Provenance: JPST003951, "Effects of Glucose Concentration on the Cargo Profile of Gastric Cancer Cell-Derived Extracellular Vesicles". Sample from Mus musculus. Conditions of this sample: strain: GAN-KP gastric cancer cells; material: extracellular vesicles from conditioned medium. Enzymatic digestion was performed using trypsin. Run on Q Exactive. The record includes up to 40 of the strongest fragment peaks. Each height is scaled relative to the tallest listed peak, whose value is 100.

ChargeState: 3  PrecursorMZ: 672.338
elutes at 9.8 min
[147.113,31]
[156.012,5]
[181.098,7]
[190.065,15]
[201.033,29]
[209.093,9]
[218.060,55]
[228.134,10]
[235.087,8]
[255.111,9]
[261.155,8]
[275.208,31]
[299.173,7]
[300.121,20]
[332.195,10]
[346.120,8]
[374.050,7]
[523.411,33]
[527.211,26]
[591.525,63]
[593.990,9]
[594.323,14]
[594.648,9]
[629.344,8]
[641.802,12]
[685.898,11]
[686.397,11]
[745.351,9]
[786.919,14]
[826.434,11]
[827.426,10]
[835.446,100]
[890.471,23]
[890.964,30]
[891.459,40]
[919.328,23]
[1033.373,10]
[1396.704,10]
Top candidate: GC[+57.0215]QPSDIENPRGSQTIKK
Estimated probability: 0.90
Calculated monoisotopic mass: 2013.9902 Da; Protein match: Integrin beta-1 (Itgb1, P09055); Precursor neutral mass: 2013.992 Da; Stretches of unproven order: G1-C2, S5-D6, E8-I16
Peak assignments:
147.113: y1
275.208: y2
629.344: y11^2
685.898: y12^2
786.919: y14^2
835.446: y15^2
218.060: b2
346.120: b3
826.434: y15-H2O^2
890.471: y16-H2O^2
890.964: y16-NH3^2
190.065: a2
300.121: internal PSD
686.397: y12^2 isotope
891.459: y16-NH3^2 isotope